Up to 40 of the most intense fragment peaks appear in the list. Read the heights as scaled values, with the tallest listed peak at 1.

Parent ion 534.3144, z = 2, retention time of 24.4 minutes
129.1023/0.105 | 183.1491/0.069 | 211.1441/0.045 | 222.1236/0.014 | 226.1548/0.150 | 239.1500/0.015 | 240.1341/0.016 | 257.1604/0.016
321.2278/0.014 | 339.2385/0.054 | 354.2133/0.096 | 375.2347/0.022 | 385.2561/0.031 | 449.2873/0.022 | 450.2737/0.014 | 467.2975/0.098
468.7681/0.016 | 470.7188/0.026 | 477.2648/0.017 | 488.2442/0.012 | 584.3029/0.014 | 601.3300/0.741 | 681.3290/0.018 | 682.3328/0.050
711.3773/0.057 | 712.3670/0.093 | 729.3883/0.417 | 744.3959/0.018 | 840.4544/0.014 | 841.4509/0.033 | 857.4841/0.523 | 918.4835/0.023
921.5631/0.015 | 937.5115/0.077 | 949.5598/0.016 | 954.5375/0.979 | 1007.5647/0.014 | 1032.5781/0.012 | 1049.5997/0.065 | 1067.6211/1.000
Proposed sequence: LPKQPERSL
How sure: secure, 99%
Formula: C47H82N14O14
Monoisotopic mass: 1066.6135 Da
Matched intensity: 90%
Organism: Homo sapiens
Assignments: 1067.6211: prec, 954.5375: y_8, 601.3300: y_5, 857.4841: y_7, 729.3883: y_6, 226.1548: internal PK, 467.2975: b_4, 354.2133: internal PKQ, 712.3670: y_6-NH3, 937.5115: y_8-NH3, 183.1491: a_2, 711.3773: y_6-H2O, 339.2385: b_3, 211.1441: b_2, 375.2347: y_3, 449.2873: b_4-H2O, 468.7681: b_8²⁺, 257.1604: internal KQ, 321.2278: b_3-H2O, 584.3029: y_5-NH3, 840.4544: y_7-NH3, 450.2737: b_4-NH3

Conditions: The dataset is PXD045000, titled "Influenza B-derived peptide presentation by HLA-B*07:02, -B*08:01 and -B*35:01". Sample organism: Homo sapiens. Recorded for this sample: strain: C1R.B*07:02; material: B-lymphoblastoid cells; genotype: transfected with HLA-B*07:02; treatment: uninfected; extract: HLA class I peptides immunopurified with W6/32 antibody; fraction: pool 9. Enzyme: none (no digestion step). Acquisition was done on Q Exactive.